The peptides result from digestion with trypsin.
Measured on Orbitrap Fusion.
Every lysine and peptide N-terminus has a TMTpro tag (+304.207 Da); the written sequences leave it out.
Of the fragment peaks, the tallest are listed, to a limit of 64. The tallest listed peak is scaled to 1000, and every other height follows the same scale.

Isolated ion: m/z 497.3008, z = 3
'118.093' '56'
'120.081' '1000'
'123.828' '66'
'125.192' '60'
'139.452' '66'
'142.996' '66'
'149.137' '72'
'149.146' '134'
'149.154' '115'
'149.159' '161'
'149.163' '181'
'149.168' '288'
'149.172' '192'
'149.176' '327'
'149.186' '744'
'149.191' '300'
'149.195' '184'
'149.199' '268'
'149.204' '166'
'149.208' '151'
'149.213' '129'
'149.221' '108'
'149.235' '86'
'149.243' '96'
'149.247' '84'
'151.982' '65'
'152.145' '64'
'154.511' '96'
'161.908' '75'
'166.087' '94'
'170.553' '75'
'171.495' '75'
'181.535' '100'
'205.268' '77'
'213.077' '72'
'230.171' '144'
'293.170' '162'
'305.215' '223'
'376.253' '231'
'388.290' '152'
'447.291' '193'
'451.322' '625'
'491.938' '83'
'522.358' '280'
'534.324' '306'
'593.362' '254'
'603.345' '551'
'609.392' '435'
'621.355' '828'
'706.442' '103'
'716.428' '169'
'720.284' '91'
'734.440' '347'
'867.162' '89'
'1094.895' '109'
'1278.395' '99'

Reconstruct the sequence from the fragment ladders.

The neutral mass calculated from the precursor m/z 497.3008 and charge 3+ is 1488.881 Da.

The y-ion series, read from the C-terminus, with a start of 19.018 (water plus a proton):
y1 451.322: +432.304 = K(+304.21)
y2 522.358: +71.036 = A
y3 609.392: +87.034 = S
From the final y ion to the whole peptide (MH+): 880.50 = an unassigned stretch

Here is the b series, read from the N-terminus and starting from a proton (1.007):
b1 376.253: +375.246 = A with the terminal +304.21
b2 447.291: +71.038 = A
b3 534.324: +87.033 = S
b4 621.355: +87.031 = S
b5 734.440: +113.085 = L/I

Joining the ladders at b 734.440 and y 609.392: 147.06 = F

For the matched peptide, AASSLFSAK, the calculated mass is 1488.880 Da. The ladders do not distinguish L from I.

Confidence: 0.99
Fragment assignments: 120.081 (immonium F), 305.215 (cleaved tag), 376.253 (b1), 447.291 (b2), 451.322 (y1), 522.358 (y2), 534.324 (b3), 593.362 (a4), 603.345 (b4-H2O), 609.392 (y3), 621.355 (b4), 706.442 (a5), 716.428 (b5-H2O), 734.440 (b5)